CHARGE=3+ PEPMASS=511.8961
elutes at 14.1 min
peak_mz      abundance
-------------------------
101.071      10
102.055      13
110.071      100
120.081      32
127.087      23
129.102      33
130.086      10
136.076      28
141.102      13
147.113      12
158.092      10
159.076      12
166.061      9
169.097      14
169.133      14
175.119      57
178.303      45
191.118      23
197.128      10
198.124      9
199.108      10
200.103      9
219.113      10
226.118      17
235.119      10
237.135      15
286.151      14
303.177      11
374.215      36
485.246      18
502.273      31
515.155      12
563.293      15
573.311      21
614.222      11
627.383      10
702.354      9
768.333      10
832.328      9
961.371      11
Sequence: AFVHM(+15.99)DDEAQAQR
Estimated confidence: 0.99
PTMs: oxidation on M5
Chemical formula: C63H96N20O23S
Monoisotopic mass: 1532.6678 Da
Protein's organism: Scylla paramamosain
Fragment matches:
* 110.071 = H immonium
* 175.119 = y_1
* 374.215 = y_3
* 120.081 = F immonium
* 502.273 = y_4
* 191.118 = a_2
* 573.311 = y_5
* 485.246 = y_4-17
* 237.135 = int VH
* 286.151 = y_2-17
* 102.055 = E immonium
* 515.155 = int HM(+15.99)DD
* 961.371 = b_8
* 303.177 = y_2
* 158.092 = y_1-17
* 101.071 = Q immonium
* 219.113 = b_2
* 768.333 = b_7-64
* 702.354 = y_6
* 200.103 = int AQ
* 832.328 = b_7

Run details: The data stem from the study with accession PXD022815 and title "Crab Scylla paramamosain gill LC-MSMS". The origin of the sample is Scylla paramamosain. The sample was digested using trypsin. Instrument: Orbitrap Fusion Lumos (fragmentation by HCD).